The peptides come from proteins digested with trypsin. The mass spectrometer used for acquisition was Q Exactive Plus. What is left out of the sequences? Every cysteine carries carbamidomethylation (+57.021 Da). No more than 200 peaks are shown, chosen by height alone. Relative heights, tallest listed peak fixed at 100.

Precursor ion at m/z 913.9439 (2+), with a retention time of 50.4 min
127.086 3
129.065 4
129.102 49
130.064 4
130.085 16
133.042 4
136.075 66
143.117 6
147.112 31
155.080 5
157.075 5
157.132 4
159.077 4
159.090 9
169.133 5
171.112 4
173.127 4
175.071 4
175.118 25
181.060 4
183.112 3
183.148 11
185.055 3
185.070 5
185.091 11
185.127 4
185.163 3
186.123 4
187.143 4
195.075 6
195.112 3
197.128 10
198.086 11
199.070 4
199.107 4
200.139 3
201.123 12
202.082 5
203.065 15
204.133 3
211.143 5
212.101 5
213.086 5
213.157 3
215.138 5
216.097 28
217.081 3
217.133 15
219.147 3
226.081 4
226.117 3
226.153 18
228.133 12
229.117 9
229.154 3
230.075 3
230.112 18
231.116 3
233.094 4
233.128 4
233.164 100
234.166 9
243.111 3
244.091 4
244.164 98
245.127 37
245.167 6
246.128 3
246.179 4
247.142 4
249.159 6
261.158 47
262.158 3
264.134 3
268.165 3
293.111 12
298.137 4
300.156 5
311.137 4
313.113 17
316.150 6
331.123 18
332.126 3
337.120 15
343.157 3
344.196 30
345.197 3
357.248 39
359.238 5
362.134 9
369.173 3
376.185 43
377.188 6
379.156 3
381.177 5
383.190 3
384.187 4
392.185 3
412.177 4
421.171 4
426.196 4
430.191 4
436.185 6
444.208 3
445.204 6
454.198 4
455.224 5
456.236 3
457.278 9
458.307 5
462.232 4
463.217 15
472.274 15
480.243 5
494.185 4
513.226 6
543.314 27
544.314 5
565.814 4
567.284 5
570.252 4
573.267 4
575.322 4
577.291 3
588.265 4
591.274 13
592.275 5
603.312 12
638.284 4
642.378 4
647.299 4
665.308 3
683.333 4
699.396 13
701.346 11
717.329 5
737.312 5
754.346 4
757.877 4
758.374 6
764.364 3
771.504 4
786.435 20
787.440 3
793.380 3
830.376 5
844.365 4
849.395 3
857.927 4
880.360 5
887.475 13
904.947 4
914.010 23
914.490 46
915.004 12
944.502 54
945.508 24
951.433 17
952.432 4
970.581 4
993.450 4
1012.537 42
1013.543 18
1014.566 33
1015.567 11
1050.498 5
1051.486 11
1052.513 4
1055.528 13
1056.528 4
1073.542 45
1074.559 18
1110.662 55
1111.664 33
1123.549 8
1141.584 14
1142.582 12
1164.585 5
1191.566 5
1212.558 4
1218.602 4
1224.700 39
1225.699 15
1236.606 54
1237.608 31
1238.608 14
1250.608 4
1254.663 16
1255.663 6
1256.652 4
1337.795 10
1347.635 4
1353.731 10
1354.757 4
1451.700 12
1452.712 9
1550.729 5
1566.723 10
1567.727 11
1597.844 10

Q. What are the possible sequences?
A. FLDSQYEGTSGVADLPK
Estimated confidence: 99%
Not ruled out: none close

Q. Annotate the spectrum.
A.
- 147.112: y1
- 244.164: y2
- 357.248: y3
- 472.274: y4
- 543.314: y5
- 642.378: y6
- 699.396: y7
- 786.435: y8
- 887.475: y9
- 944.502: y10
- 1073.542: y11
- 1236.606: y12
- 1451.700: y14
- 1566.723: y15
- 261.158: b2
- 376.185: b3
- 463.217: b4
- 591.274: b5
- 129.102: y1-H2O
- 130.085: y1-NH3
- 226.153: y2-H2O
- 1055.528: y11-H2O
- 1218.602: y12-H2O
- 1347.635: y13-NH3
- 445.204: b4-H2O
- 573.267: b5-H2O
- 737.312: b6-NH3
- 233.164: a2
- 143.117: int. VA-CO
- 159.077: int. GT
- 171.112: int. VA
- 175.071: int. DS-CO
- 183.148: int. LP-CO
- 185.055: int. DS-H2O
- 198.086: int. SQ-H2O
- 201.123: int. LD-CO
- 203.065: int. DS
- 211.143: int. LP
- 216.097: int. SQ
- 228.133: int. GVA
- 229.117: int. LD
- 293.111: int. YE
- 298.137: int. LDS-H2O
- 300.156: int. ADL
- 313.113: int. DSQ-H2O
- 316.150: int. LDS
- 331.123: int. DSQ
- 343.157: int. GVAD
- 421.171: int. QYE
- 444.208: int. LDSQ
- 494.185: int. DSQY
- 136.075: immonium Y
- 234.166: a2 M+1
- 245.167: y2 M+1
- 332.126: int. DSQ M+1
- 377.188: b3 M+1
- 544.314: y5 M+1
- 592.275: b5 M+1
- 787.440: y8 M+1
- 945.508: y10 M+1
- 1056.528: y11-H2O M+1
- 1237.608: y12 M+1
- 1238.608: y12 M+2
- 1452.712: y14 M+1
- 1567.727: y15 M+1

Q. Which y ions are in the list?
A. y1, y2, y3, y4, y5, y6, y7, y8, y9, y10, y11, y12, y14 and y15.

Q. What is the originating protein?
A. Uncharacterized protein (PTTT1_LOCUS4324, A0A8J9WZW6), residues 500 to 516.

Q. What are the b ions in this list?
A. b2, b3, b4 and b5.

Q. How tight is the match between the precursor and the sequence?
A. The calculated m/z comes out at 913.9440, for an error of -0.1 ppm.